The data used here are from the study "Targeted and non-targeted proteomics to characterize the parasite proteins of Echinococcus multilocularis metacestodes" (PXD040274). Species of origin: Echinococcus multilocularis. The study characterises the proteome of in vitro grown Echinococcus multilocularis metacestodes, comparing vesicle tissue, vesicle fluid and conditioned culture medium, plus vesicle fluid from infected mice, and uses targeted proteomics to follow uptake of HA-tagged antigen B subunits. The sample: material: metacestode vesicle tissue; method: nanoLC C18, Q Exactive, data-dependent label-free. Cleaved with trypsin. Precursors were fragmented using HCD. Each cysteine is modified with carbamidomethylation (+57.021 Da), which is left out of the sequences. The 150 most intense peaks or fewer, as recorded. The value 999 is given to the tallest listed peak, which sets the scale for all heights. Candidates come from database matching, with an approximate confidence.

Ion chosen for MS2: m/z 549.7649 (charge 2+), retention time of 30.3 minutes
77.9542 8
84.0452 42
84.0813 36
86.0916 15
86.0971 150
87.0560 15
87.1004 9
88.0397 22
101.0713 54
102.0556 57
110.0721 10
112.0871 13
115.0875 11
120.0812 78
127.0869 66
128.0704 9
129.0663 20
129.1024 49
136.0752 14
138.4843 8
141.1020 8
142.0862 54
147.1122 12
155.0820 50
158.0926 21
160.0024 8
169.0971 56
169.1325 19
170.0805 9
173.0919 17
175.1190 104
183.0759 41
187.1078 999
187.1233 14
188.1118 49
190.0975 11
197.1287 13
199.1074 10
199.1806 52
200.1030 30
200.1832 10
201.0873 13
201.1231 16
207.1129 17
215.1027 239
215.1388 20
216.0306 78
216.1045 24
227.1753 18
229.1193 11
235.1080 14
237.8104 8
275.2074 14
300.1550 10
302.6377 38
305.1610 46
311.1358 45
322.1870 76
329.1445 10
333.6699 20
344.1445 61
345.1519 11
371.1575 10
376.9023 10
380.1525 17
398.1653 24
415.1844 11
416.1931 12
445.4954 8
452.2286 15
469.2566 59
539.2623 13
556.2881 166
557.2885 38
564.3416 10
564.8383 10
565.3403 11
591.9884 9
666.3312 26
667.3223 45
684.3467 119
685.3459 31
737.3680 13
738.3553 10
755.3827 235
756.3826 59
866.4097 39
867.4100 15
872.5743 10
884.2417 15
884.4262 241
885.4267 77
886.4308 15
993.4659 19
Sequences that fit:
1. DVEAQSFFR | 99%
Elemental formula: C49H71N13O16
Calculated monoisotopic mass: 1097.5142 Da
Share of listed intensity explained: 75%
Cleavages seen: 7 of 8
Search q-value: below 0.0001
From protein: Spectrin beta chain (EmuJ_000849000, A0A068YF82)
Species: Echinococcus multilocularis
Observed mass: 1097.515 Da
Residues the ladder does not order: D1-V2
Peak identities:
| m/z | ion |
|---|---|
| 187.11 | a2 |
| 884.43 | y7 |
| 215.10 | b2 |
| 755.38 | y6 |
| 556.29 | y4 |
| 684.35 | y5 |
| 175.12 | y1 |
| 120.08 | imm(F) |
| 885.43 | y7+i |
| 322.19 | y2 |
| 344.14 | b3 |
| 469.26 | y3 |
| 756.38 | y6+i |
| 102.06 | imm(E) |
| 101.07 | imm(Q) |
| 188.11 | a2+i |
| 305.16 | y2-NH3 |
| 311.14 | int EAQ-H2O |
| 667.32 | y5-NH3 |
| 84.05 | imm(E-H2O) |
| 183.08 | int EA-H2O |
| 866.41 | y7-H2O |
| 557.29 | y4+i |
| 685.35 | y5+i |
| 200.10 | int AQ |
| 666.33 | y5-H2O |
| 216.10 | b2+i |
| 88.04 | a1 |
| 158.09 | y1-NH3 |
| 333.67 | y5-H2O²⁺ |
| 173.09 | int EA-CO |
| 207.11 | int SF-CO |
| 201.12 | int VE-CO |
| 867.41 | y7-H2O+i |
| 452.23 | y3-NH3 |
| 886.43 | y7+2i |
| 235.11 | int SF |
| 539.26 | y4-NH3 |
| 201.09 | int EA |
| 737.37 | y6-H2O |
| 112.09 | imm(R-NH3) |
| 415.18 | b4 |
| 229.12 | int VE |
| 300.16 | int VEA |
| 738.36 | y6-NH3 |
| 329.14 | int EAQ |